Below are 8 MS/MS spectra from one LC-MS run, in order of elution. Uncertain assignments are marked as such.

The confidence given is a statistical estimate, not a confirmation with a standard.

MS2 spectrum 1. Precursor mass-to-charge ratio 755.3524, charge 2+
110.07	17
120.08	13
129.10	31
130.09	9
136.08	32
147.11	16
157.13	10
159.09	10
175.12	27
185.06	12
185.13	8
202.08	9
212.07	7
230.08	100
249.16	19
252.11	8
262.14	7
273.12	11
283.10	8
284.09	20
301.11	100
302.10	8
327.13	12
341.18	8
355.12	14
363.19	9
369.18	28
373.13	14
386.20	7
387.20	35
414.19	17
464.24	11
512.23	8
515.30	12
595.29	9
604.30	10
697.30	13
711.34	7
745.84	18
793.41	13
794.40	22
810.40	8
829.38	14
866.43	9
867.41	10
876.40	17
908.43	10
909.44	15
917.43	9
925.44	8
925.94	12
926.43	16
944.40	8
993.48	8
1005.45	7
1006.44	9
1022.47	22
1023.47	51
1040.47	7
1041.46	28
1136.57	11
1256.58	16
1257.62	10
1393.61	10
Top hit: EGDAINDFMKPDR as its M+2 isotope
Probability correct: 85%
Not ruled out: EGDAIN[+0.9840]DFMKPDR as its M+1 isotope [10%]
A deamidated peptide is hard to tell from a heavier isotope of the unmodified one.
Protein match: UDP-glucose 6-dehydrogenase (V1I91_13870, A0ABU7IVZ2)
Measured neutral mass: 1508.690 Da (M+2 peak)
Order taken from the database: E1-D3, F8-M9, P11-D12
Interpreted peaks, assuming the first: y8 13C (1023.47), y3 (387.20), y1 (175.12), y8 (1022.47), b3-H2O (284.09), prec-NH3++ (745.84), y7 13C (909.44), b4 (373.13), b4-H2O (355.12), y6 (793.41), imm F (120.08), y4 (515.30), y2-NH3 (273.12), y7 (908.43), y10-NH3++ (595.29), b3 (302.10), internal-KPD (341.18), y8-NH3 (1005.45)

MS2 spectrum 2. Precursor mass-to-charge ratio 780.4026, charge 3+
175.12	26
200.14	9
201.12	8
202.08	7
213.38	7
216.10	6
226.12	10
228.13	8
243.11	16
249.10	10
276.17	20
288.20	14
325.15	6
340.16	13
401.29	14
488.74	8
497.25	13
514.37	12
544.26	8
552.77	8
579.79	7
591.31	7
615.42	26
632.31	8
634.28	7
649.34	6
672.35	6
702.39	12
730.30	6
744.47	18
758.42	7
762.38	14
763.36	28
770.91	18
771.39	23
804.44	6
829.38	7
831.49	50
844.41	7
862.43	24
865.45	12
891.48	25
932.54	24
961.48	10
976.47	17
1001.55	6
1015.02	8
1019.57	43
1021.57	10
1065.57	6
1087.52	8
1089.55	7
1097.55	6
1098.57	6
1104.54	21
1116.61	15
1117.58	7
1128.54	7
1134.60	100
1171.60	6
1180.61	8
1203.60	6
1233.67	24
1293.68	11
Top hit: FKVSEGDVNQVDSTSETILLR as its M+2 isotope
Probability correct: 99%
Measured neutral mass: 2338.186 Da (M+2 peak)
Order taken from the database: F1-K2, V3-E5, G6-D7
Interpreted peaks: y10 (1134.60), y7 (831.49), y9 (1019.57), b7 (763.36), y1 (175.12), y5 (615.42), y8 (932.54), y11 (1233.67), b8 (862.43), b10 (1104.54), b2 (276.17), y6 (744.47), b9 (976.47), internal-NQ (243.11), y3 (401.29), y2 (288.20), y4 (514.37), internal-QV-CO (200.14), b10-NH3++ (544.26), internal-QV (228.13), b10++ (552.77), b9++ (488.74), y10-NH3 (1117.58), b8-H2O (844.41), b5 (591.31), b11 (1203.60), y12-H2O++ (672.35), y9-H2O (1001.55)

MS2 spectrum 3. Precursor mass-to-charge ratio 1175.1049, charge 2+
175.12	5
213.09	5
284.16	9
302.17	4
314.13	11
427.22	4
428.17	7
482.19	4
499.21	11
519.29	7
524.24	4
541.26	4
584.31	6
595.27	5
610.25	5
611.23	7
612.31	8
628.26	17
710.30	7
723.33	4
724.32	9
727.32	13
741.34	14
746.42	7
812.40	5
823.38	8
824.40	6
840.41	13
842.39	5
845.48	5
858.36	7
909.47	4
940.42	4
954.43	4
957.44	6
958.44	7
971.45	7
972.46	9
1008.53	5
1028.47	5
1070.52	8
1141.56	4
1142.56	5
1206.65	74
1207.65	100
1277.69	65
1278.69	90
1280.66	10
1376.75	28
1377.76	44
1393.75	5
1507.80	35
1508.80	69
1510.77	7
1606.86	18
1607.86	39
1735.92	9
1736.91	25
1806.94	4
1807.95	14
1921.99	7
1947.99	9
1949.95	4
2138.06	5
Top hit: LPDTNAEVMVAPTYVNLSSAVR as its M+2 isotope
Probability correct: 99%
Measured neutral mass: 2348.195 Da (M+2 peak)
Order taken from the database: L1-T4, P12-T13, N16-L17, S18-V21
Interpreted peaks: y11 13C (1207.65), y12 13C (1278.69), y11 (1206.65), y14 13C (1508.80), y12 (1277.69), y13 13C (1377.76), y15 13C (1607.86), y14 (1507.80), y13 (1376.75), y15 (1606.86), internal-PDTNAE (628.26), b7 (741.34), y17 13C (1807.95), b8 (840.41), internal-PDTNA (499.21), internal-PDT (314.13), y16 (1735.92), b7-NH3 (724.32), b9 13C (972.46), b8-NH3 (823.38), b10 (1070.52), y7 (746.42), b9 (971.45), y5 (519.29), b6-NH3 (595.27), y9 (1008.53), b11 13C (1142.56), y1 (175.12), y8 (845.48), b5 (541.26), b5-NH3 (524.24), b7-H2O (723.33), b11 (1141.56), y17 (1806.94), b4 (427.22), b9-NH3 (954.43)

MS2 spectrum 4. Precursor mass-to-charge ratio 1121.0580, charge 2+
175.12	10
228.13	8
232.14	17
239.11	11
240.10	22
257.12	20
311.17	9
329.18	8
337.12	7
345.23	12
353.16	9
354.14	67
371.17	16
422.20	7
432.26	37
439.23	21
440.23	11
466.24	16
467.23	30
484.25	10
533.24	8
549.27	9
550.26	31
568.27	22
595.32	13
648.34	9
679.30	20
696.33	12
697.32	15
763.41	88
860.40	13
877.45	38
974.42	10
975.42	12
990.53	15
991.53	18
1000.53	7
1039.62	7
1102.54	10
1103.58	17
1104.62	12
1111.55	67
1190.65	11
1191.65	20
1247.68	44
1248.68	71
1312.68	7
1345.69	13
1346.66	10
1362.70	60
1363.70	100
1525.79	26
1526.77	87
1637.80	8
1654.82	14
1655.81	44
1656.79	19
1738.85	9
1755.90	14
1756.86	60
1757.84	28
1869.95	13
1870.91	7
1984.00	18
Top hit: QQNLTEYN[+0.9840]GSLLNPAYSLGR as its M+2 isotope
Probability correct: 90%
Measured neutral mass: 2240.101 Da (M+2 peak)
Order taken from the database: E6-Y7, S10-L11, P14-A15
Interpreted peaks: y13 13C (1363.70), y7 (763.41), y12 13C (1248.68), b3-NH3 (354.14), prec-NH3++ (1111.55), y13 (1362.70), y12 (1247.68), y15 13C (1655.81), y8 (877.45), y4 (432.26), b4-NH3 (467.23), b2-NH3 (240.10), b5-NH3 (568.27), b2 (257.12), y11 13C (1191.65), y9 13C (991.53), y2 (232.14), b4-H2O (466.24), b3 (371.17), b6-NH3 (697.32), y9 (990.53), y15 (1654.82), y13-NH3 (1345.69), y5 (595.32), y3 (345.23), b6-H2O (696.33), b8-H2O 13C (975.42), y11 (1190.65), b2-H2O (239.11), b8-H2O (974.42), y1 (175.12), b4 (484.25), internal-NLT-H2O (311.17), b3-H2O (353.16), y15-NH3 (1637.80), internal-NL (228.13), internal-NLT (329.18)

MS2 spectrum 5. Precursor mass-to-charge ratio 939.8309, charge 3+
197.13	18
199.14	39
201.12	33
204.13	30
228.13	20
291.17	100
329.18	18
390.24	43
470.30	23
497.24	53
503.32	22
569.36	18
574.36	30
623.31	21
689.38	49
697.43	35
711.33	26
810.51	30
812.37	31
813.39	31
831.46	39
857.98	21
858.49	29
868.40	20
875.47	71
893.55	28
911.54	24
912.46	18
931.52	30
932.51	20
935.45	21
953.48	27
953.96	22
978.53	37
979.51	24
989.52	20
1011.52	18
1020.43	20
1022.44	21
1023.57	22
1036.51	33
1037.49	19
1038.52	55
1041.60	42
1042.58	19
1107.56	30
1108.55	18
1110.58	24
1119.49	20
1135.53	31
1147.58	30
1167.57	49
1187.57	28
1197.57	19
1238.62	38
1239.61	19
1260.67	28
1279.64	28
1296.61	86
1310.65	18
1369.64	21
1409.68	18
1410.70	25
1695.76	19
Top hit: VVVTGLGALTPIGNN[+0.9840]IEEYWDALVSGK as its M+1 isotope
Probability correct: 45%
Not ruled out: VVVTGLGALTPIGN[+0.9840]NIEEYWDALVSGK as its M+1 isotope [40%]
Measured neutral mass: 2816.471 Da (M+1 peak)
Interpreted peaks, assuming the first: y3 (291.17), y11 (1296.61), y8 (875.47), y9 (1038.52), internal-PIGNN[+0.9840] (497.24), y7 (689.38), y10 (1167.57), y4 (390.24), b2 (199.14), b8 (697.43), b9 (810.51), y2 (204.13), y6 (574.36), b10-H2O (893.55), y17++ (953.48), y5 (503.32), internal-GLG (228.13), y15 (1695.76), y12 (1409.68), b6 (569.36), internal-TGLG (329.18)

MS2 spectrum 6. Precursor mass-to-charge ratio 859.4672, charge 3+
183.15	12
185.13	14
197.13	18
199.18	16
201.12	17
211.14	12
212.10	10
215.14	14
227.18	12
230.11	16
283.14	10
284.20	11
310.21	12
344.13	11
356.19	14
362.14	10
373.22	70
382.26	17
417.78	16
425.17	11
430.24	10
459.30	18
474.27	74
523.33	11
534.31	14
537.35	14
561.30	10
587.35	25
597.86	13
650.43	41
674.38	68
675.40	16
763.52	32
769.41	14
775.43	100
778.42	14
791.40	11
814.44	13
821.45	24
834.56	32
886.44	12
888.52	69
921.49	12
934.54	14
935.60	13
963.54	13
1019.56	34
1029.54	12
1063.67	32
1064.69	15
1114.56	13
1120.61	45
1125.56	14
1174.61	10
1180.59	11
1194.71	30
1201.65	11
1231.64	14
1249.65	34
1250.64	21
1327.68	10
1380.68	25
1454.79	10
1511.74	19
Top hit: ARIPVIIATQMMETMITSLTPTR as its M+2 isotope
Probability correct: 99%
Measured neutral mass: 2575.380 Da (M+2 peak)
Order taken from the database: A1-V5, P21-R23
Interpreted peaks: y7 (775.43), y4 (474.27), y3 (373.22), y8 (888.52), y6 (674.38), y10 (1120.61), b6 (650.43), y11 (1249.65), y9 (1019.56), b7 (763.52), b8 (834.56), b10 (1063.67), b11 (1194.71), y5 (587.35), y12 (1380.68), y13 (1511.74), b9-H2O++ (459.30), internal-PV (197.13), internal-SL (201.12), b7++ (382.26), internal-TQ (230.11), internal-II-CO (199.18), b8++ (417.78), b5 (537.35), b14-H2O++ (769.41), y3-NH3 (356.19), internal-IA (185.13), internal-IT (215.14), b14++ (778.42), y11-H2O (1231.64), b9 (935.60), b11++ (597.86), internal-IPV (310.21), internal-IP-CO (183.15), internal-IP (211.14), internal-II (227.18), internal-MET-H2O (344.13), b10-H2O++ (523.33), internal-MET (362.14), b13 (1454.79), internal-TQ-H2O (212.10)

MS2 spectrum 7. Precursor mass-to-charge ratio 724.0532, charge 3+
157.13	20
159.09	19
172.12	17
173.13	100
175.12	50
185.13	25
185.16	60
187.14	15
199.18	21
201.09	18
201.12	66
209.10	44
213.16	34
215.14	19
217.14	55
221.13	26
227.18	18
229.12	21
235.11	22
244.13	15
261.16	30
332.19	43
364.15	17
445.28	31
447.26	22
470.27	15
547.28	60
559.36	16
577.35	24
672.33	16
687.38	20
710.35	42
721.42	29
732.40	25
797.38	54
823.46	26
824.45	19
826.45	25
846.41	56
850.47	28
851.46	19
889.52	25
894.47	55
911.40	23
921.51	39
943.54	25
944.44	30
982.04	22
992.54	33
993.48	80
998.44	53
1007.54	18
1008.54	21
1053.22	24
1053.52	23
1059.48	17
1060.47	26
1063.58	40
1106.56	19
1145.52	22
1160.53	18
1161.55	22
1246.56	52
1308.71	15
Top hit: KQNVFNDFIAAAEYLIANK as its M+1 isotope
Probability correct: 99%
Measured neutral mass: 2169.138 Da (M+1 peak)
Order taken from the database: K1-V4, F5-D7, Y14-L15, N18-K19
Interpreted peaks: b8 (993.48), b7 (846.41), y3 (332.19), y10 (1063.58), y8 (921.51), y9 (992.54), y4 (445.28), y2 (261.16), y6 (721.42), y7 (850.47), b9 (1106.56), internal-AEY (364.15), y2-NH3 (244.13), b4 (470.27)

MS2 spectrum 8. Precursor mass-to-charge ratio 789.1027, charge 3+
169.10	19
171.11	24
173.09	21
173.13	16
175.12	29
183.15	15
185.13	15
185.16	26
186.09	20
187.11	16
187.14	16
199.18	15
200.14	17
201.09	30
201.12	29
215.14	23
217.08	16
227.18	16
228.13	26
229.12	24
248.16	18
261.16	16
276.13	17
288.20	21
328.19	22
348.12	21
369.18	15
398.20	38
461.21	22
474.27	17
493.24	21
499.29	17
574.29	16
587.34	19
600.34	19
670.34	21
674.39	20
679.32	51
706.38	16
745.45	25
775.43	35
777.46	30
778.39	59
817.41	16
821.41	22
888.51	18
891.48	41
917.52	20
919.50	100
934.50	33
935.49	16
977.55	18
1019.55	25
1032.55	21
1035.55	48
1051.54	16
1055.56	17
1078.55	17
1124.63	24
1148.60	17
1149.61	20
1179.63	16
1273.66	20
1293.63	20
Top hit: TDMLIIGAGPTGLFTVFEAGLLK as its M+1 isotope
Probability correct: 75%
Measured neutral mass: 2364.286 Da (M+1 peak)
Interpreted peaks: y15++ (775.43), y7 (777.46), y10 (1124.63), b4 (461.21), b3 (348.12), y9 (977.55), y3++ (187.14), b5 (574.29), b2 (217.08)

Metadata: Sampled organism(s): Maribacter sp. MAR_2009_72. Experimental condition: strain: MAR_2009_72 (DSM 29384); material: cells; medium: HaHa_100V with 0.3 g/L casamino acids; treatment: galactose; dose: 2 g/L; time: harvest at OD600 0.25. The digestion used trypsin. The mass spectrometer used was Q Exactive HF, with HCD as the fragmentation method.